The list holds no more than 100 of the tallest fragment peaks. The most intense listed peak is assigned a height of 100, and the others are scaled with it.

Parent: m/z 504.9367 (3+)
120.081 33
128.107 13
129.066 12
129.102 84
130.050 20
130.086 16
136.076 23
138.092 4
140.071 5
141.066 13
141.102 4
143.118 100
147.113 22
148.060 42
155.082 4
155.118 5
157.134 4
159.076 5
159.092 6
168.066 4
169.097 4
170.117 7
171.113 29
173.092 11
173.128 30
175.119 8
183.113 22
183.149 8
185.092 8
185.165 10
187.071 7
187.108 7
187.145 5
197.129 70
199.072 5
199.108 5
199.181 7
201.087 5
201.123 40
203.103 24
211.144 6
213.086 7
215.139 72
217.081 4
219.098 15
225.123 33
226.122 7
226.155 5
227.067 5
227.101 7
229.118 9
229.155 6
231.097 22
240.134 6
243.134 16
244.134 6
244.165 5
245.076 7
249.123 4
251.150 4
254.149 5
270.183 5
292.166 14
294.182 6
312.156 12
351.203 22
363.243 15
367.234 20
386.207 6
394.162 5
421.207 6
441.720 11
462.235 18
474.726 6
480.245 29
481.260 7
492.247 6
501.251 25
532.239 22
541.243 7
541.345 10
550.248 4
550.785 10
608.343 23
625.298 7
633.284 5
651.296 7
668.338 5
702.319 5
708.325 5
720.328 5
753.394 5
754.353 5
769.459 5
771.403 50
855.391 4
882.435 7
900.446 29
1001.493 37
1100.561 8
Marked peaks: 147.11 is y1 +K, 294.18 is y2 +F, 351.20 is y3 +G, 480.25 is y4 +E, 608.34 is y5 +K, 771.40 is y6 +Y, 386.21 is y6(2+), 900.45 is y7 +E, 1001.49 is y8 +T, 501.25 is y8(2+), 1100.56 is y9 +V, 550.79 is y9(2+), 243.13 is b2 +EL, 129.10 is y1-H2O, 130.09 is y1-NH3, 462.24 is y4-H2O, 753.39 is y6-H2O, 882.44 is y7-H2O, 441.72 is y7-H2O(2+), 492.25 is y8-H2O(2+), 225.12 is b2-H2O, 215.14 is a2, 270.18 is internal GIV, 394.16 is internal TEY, 421.21 is internal EYK, 550.25 is internal EYKE, 120.08 is immonium F, 136.08 is immonium Y
Best match: ELGIVTEYKEGFK
Confidence: 0.99
Modified residues: none; Calculated mass: 1511.7872 Da; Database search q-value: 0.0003; Order not shown by the fragments: E1-L2, G3-I4

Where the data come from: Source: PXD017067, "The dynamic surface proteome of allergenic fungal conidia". Experimental condition: organism: Alternaria alternata; material: resting conidia. Proteins were digested with trypsin. Acquired on Q Exactive.